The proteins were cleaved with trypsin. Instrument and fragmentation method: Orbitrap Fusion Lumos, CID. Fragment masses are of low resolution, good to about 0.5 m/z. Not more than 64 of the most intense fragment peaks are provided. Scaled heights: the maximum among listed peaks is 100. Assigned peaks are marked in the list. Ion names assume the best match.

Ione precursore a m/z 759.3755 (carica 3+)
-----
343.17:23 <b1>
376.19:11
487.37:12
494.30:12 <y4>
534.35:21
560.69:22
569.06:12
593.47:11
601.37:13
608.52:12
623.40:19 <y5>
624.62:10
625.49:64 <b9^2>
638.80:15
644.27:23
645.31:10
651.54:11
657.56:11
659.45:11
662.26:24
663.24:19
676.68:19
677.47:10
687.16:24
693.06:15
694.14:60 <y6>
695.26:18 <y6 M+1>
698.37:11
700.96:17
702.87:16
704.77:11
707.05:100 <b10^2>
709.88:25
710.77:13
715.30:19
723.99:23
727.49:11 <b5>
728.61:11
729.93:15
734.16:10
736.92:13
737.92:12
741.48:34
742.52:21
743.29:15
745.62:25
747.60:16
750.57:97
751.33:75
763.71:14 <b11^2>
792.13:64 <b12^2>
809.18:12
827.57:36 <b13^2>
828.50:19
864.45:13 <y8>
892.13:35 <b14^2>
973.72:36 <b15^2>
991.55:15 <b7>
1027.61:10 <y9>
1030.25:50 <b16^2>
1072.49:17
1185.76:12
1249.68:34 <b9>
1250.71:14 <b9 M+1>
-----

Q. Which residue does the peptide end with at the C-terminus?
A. Alanine (A)

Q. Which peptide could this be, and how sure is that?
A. [+229.1629]-LPEGTTYEEYLGAEYLQA
Assignment confidence: 99%
Competing matches: n/a

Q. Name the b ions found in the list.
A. b1, b5, b7, b9, b10, b11, b12, b13, b14, b15 and b16.